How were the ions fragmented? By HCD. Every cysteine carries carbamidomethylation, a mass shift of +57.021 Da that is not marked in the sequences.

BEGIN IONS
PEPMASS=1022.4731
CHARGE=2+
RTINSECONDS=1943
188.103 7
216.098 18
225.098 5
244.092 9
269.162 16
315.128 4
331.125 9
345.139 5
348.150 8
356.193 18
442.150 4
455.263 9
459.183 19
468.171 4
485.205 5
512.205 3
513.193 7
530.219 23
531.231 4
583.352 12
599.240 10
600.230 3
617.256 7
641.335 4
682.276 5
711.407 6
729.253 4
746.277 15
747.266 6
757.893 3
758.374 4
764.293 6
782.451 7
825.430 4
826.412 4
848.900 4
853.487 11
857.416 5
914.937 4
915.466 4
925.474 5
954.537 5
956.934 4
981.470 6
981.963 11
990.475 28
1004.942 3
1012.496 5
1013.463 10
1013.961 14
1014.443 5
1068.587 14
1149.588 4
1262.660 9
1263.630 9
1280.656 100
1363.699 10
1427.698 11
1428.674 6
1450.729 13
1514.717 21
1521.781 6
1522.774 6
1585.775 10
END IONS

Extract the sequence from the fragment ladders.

With m/z 1022.4731 and charge 2+, the precursor has a neutral mass of 2042.932 Da.

From a start of water plus a proton (19.018), the y ions read from the C-terminal end:
y2 269.162: +250.144 = possibly H + L/I (order not shown)
y3 356.193: +87.031 = S
y4 455.263: +99.070 = V
y5 583.352: +128.089 = K
y6 711.407: +128.055 = Q
y7 782.451: +71.044 = A
y8 853.487: +71.036 = A
y9 954.537: +101.050 = T
y10 1068.587: +114.050 = N
y12 1280.656: +212.069 = possibly D + P (order not shown)
y13 1427.698: +147.042 = M(+15.99)
y14 1514.717: +87.019 = S
From the last y ion to the intact peptide (MH+): 529.22 = a gap of unknown composition

b series (read from the N-terminus; start 1.007, a proton):
b2 216.098: +215.091 = possibly N + T, or Q + S (order not shown)
b3 331.125: +115.027 = D
b4 459.183: +128.058 = Q
b5 530.219: +71.036 = A
b6 617.256: +87.037 = S
b7 764.293: +147.037 = M(+15.99)

Putting the steps together: <215.091>DQASM[+15.9949]<212.069>NTAAQKVS<250.144>. This is not a full sequence.

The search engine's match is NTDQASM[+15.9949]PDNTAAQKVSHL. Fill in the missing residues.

- NT: calculated 215.091, observed 215.091
- PD: calculated 212.080, observed 212.069
- HL: calculated 250.143, observed 250.144
Its calculated mass is 2042.933 Da, and the precursor gives 2042.932.

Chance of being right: 99%
Peaks accounted for: 269.162 (y2+) | 356.193 (y3+) | 455.263 (y4+) | 583.352 (y5+) | 711.407 (y6+) | 782.451 (y7+) | 853.487 (y8+) | 954.537 (y9+) | 1068.587 (y10+) | 1280.656 (y12+) | 1427.698 (y13+) | 1514.717 (y14+) | 1585.775 (y15+) | 857.416 (y16++) | 914.937 (y17++) | 216.098 (b2+) | 331.125 (b3+) | 459.183 (b4+) | 530.219 (b5+) | 617.256 (b6+) | 764.293 (b7+) | 956.934 (b18++) | 1262.660 (y12-H2O+) | 1263.630 (y12-NH3+) | 1363.699 (y13-CH4SO+) | 1450.729 (y14-CH4SO+) | 848.900 (y16-NH3++) | 442.150 (b4-NH3+) | 512.205 (b5-H2O+) | 513.193 (b5-NH3+) | 599.240 (b6-H2O+) | 600.230 (b6-NH3+) | 746.277 (b7-H2O+) | 747.266 (b7-NH3+) | 188.103 (a2+) | 990.475 (prec-CH4SO++) | 1013.463 (prec-H2O++) | 1013.961 (prec-NH3++) | 225.098 (internal SH) | 244.092 (internal DQ) | 315.128 (internal DQA) | 345.139 (internal TDQ)